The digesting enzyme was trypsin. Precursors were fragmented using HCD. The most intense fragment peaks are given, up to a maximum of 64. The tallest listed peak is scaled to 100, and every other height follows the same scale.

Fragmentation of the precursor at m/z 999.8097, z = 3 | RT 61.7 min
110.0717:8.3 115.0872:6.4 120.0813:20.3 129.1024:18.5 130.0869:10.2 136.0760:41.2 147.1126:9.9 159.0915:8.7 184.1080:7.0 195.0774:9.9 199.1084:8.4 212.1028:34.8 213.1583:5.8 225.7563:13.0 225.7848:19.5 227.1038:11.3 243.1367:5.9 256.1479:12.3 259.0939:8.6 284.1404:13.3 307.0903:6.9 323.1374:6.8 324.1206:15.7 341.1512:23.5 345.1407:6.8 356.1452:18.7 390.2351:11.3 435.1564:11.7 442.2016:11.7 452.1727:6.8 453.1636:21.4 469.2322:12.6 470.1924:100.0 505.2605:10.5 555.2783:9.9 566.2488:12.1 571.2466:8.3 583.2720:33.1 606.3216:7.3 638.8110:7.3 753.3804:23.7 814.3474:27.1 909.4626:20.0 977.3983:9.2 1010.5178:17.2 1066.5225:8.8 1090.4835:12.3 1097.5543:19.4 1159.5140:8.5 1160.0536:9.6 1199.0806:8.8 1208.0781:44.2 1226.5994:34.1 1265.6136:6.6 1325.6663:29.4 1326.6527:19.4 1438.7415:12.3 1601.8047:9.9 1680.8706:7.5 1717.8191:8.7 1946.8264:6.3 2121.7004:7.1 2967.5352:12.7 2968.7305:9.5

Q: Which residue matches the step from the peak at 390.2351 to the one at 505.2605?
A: gap=115.0254; residue=aspartate (D); residue mass=115.0269

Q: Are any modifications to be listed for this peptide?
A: No, none to report.

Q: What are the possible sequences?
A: NPEEIPWGETGADYIVESTGVFTDKDK (very high, 99%)

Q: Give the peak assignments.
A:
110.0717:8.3[unknown] 115.0872:6.4[unknown] 120.0813:20.3[imm. F] 129.1024:18.5[y1-18] 130.0869:10.2[y1-17] 136.0760:41.2[imm. Y] 147.1126:9.9[y1] 159.0915:8.7[imm. W] 184.1080:7.0[a2] 195.0774:9.9[b2-17] 199.1084:8.4[int(PE-28)] 212.1028:34.8[b2] 213.1583:5.8[int(IV)] 225.7563:13.0[unknown] 225.7848:19.5[unknown] 227.1038:11.3[int(PE)] 243.1367:5.9[int(EI)] 256.1479:12.3[unknown] 259.0939:8.6[int(EE)] 284.1404:13.3[int(PW)] 307.0903:6.9[unknown] 323.1374:6.8[b3-18] 324.1206:15.7[b3-17] 341.1512:23.5[b3] 345.1407:6.8[int(GETG)] 356.1452:18.7[int(PEE)] 390.2351:11.3[y3] 435.1564:11.7[unknown] 442.2016:11.7[unknown] 452.1727:6.8[b4-18] 453.1636:21.4[b4-17] 469.2322:12.6[int(PEEI)] 470.1924:100.0[b4] 505.2605:10.5[y4] 555.2783:9.9[a5] 566.2488:12.1[b5-17] 571.2466:8.3[unknown] 583.2720:33.1[b5] 606.3216:7.3[unknown] 638.8110:7.3[unknown] 753.3804:23.7[y6] 814.3474:27.1[unknown] 909.4626:20.0[y8] 977.3983:9.2[unknown] 1010.5178:17.2[y9] 1066.5225:8.8[y20(2+)] 1090.4835:12.3[unknown] 1097.5543:19.4[y10] 1159.5140:8.5[unknown] 1160.0536:9.6[unknown] 1199.0806:8.8[y22-18(2+)] 1208.0781:44.2[y22(2+)] 1226.5994:34.1[y11] 1265.6136:6.6[unknown] 1325.6663:29.4[y12] 1326.6527:19.4[unknown] 1438.7415:12.3[y13] 1601.8047:9.9[y14] 1680.8706:7.5[unknown] 1717.8191:8.7[unknown] 1946.8264:6.3[unknown] 2121.7004:7.1[unknown] 2967.5352:12.7[unknown] 2968.7305:9.5[unknown]

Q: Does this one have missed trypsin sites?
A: It contains 1, located after K25.